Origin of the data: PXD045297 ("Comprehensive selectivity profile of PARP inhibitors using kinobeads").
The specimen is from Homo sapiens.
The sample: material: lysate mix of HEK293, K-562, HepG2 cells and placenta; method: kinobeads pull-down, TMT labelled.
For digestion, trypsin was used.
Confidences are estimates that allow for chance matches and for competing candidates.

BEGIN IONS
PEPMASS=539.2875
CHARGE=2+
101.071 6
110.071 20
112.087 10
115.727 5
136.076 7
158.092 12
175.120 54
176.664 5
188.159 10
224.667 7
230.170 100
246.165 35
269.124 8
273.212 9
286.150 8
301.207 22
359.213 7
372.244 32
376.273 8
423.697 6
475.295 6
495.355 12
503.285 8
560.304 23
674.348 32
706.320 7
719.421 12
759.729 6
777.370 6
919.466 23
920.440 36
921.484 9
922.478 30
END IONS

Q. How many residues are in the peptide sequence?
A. It contains 8 residues.

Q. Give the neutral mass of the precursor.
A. The neutral mass is 1076.560 Da, from (m/z − 1.00728) × 2.

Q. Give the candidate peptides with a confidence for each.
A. [TMT6plex]-AAMGNTQR
Est. probability: 99%

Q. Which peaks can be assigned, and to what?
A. intact tag = 230.170, y1 = 175.120, b5 = 674.348, b2 = 372.244, b4 = 560.304, b1 = 301.207, y1-NH3 = 158.092, immonium R-NH3 = 112.087, a1 = 273.212, y2-NH3 = 286.150, b3 = 503.285, y6 = 706.320, y7 = 777.370, a3 = 475.295, immonium Q = 101.071

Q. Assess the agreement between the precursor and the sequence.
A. m/z calculated: 539.2873. Resulting error: +0.4 ppm.

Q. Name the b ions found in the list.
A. b1, b2, b3, b4 and b5.

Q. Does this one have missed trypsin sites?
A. Missed cleavages: none.